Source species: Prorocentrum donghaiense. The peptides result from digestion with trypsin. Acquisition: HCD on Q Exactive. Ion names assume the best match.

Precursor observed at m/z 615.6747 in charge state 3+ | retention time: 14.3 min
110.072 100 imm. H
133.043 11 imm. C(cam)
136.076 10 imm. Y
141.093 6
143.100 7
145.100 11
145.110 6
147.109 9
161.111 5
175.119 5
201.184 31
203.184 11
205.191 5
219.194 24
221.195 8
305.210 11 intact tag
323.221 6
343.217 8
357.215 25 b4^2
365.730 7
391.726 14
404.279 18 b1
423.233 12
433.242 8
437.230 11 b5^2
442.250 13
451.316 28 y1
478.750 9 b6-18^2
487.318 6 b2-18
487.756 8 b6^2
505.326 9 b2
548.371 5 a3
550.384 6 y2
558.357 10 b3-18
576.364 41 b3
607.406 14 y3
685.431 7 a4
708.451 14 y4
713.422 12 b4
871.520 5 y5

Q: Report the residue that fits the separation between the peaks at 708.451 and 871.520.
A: Here the gap is 163.069, a match for tyrosine (Y) with its residue mass of 163.063.

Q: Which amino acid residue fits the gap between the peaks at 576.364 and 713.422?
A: Subtraction gives 137.058, which matches the residue mass of histidine (H) (137.059).

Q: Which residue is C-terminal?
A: K, lysine.

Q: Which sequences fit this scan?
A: (itraq8)-VTAHC(cam)TYTGVK(itraq8)
Posterior probability: 99%

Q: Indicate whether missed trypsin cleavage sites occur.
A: Missed cleavages: none.

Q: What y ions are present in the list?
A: y1, y2, y3, y4 and y5.